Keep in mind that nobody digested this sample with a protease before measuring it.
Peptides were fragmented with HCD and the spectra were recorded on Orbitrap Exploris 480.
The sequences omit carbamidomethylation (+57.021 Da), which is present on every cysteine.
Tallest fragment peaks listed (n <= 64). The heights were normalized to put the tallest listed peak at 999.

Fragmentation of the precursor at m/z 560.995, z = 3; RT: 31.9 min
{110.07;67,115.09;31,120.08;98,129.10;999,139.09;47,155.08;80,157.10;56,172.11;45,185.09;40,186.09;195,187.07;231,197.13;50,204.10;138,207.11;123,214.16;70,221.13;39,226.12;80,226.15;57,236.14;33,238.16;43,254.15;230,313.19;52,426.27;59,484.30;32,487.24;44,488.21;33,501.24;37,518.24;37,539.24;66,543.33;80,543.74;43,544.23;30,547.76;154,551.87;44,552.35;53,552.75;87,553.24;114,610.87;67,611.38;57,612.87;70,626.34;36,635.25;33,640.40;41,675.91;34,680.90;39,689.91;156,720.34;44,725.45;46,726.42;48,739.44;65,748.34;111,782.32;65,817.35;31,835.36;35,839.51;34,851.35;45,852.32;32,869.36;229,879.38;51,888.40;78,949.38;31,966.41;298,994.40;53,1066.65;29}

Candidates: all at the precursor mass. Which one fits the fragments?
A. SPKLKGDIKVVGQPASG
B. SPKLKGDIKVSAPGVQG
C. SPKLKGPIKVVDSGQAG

B
b and y ions that find a matching peak: 10 for A, 13 for B and 5 for C.

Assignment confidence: 99%
Peak identities:
187.07	y2-NH3
186.09	y2-H2O
689.91	b14 2+
204.10	y2
612.87	b12 2+
739.44	b15 2+
426.27	b4
611.38	b6
157.10	b3 2+
313.19	b3
726.42	b7
185.09	b2
680.90	b14-H2O 2+
839.51	b8
484.30	b9 2+
1066.65	b10